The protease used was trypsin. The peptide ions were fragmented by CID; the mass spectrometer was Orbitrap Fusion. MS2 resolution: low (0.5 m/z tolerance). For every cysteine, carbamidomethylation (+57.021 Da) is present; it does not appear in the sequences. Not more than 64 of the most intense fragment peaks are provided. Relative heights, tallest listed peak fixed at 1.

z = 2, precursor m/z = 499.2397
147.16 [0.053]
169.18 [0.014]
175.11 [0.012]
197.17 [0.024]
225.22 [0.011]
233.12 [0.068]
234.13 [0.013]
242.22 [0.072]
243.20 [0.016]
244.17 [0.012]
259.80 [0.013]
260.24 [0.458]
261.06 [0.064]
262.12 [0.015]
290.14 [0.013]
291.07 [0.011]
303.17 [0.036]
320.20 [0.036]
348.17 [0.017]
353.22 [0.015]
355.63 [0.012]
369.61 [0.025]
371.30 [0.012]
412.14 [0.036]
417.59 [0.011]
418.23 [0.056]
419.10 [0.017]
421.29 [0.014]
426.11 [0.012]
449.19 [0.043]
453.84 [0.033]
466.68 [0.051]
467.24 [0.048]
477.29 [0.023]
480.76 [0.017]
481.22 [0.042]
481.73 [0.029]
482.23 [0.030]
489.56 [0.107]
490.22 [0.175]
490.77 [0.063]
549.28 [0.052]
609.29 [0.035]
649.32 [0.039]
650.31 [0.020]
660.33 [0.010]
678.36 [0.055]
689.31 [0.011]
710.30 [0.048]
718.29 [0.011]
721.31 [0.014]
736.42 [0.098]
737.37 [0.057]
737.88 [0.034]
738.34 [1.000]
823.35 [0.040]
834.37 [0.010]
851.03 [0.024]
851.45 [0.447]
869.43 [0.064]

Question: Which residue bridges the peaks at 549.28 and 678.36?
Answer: Delta = 129.08; match: glutamate (E) (residue mass 129.04).

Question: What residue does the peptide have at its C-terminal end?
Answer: That is lysine (K).

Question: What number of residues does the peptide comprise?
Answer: 7 residues long.

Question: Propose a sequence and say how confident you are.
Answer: {"YRECELK": 0.98}

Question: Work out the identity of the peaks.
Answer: 147.16 -> y1+, 242.22 -> y2-H2O+, 260.24 -> y2+, 303.17 -> b2-NH3+, 320.20 -> b2+, 449.19 -> b3+, 490.22 -> precursor-H2O++, 549.28 -> y4+, 609.29 -> b4+, 678.36 -> y5+, 710.30 -> a5+, 738.34 -> b5+, 851.45 -> b6+

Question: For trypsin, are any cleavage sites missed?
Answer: Cleavage did not occur after R2; the total is 1.

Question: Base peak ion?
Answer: The peak at m/z 738.34 belongs to b5+, i.e. the first 5 residues (YRECE), charge 1+.

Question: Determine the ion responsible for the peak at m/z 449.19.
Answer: m/z 449.19 is b3+: the first 3 residues (YRE), charge 1+.

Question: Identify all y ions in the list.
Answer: y1, y2, y4 and y5.